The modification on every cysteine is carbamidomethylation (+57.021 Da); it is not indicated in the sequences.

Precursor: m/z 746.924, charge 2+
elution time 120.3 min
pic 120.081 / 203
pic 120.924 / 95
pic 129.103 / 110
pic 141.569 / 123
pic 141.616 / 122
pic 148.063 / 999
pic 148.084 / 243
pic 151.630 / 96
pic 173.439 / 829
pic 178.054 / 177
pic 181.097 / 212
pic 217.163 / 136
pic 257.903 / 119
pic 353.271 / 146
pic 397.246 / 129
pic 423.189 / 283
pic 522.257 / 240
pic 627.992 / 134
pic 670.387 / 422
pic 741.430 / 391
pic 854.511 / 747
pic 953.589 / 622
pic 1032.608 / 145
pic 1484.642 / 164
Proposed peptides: {"[+42.0106]-AEPTVVIAPTTVPR": "highly likely"}
PTMs: acetylation on the N-terminus
Monoisotopic mass: 1491.8297 Da
Bond coverage: 4 of 13
Organism: Mus musculus
Stretches of unproven order: A1-V5, P9-R14
Marked peaks: 397.25 (int PTVV) | 423.19 (b4-H2O) | 522.26 (b5-H2O) | 670.39 (y6) | 741.43 (y7) | 854.51 (y8) | 953.59 (y9)

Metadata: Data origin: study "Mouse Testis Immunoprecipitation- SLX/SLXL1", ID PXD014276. The biological material was derived from Mus musculus. Recorded for this sample: material: testis lysate; treatment: SLX/SLXL1 antibody immunoprecipitation. Proteins were subjected to digestion with trypsin. Fragment ions were generated by HCD.